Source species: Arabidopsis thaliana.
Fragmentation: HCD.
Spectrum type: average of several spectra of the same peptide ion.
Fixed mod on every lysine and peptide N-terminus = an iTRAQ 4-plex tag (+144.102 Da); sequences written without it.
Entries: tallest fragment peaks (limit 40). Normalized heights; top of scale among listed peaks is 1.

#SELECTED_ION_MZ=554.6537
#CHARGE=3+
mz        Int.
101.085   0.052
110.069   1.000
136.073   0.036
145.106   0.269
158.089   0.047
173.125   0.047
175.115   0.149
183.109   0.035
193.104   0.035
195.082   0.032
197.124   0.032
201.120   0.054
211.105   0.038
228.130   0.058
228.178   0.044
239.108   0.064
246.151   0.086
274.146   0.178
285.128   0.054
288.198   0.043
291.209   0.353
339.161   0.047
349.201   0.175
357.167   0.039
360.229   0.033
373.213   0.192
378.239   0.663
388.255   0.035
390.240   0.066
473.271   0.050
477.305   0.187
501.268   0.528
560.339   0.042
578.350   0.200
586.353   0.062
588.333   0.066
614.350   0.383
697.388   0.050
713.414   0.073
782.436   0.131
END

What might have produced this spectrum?
#1 EVQLVSFHTVSK - secure, 99%

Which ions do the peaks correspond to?
291.209 [y1+ +K], 378.239 [y2+ +S], 477.305 [y3+ +V], 578.350 [y4+ +T], 274.146 [b1+ +E], 373.213 [b2+ +V], 501.268 [b3+ +Q], 614.350 [b4+ +L], 713.414 [b5+ +V], 360.229 [y2-H2O+], 560.339 [y4-H2O+], 349.201 [y5-H2O++], 782.436 [b6-H2O+], 246.151 [a1+], 473.271 [a3+], 586.353 [a4+], 173.125 [int TV-CO], 183.109 [int TV-H2O], 201.120 [int TV], 228.130 [int VQ], 239.108 [int HT], 285.128 [int FH], 110.069 [imm(H)], 145.106 [cleaved tag]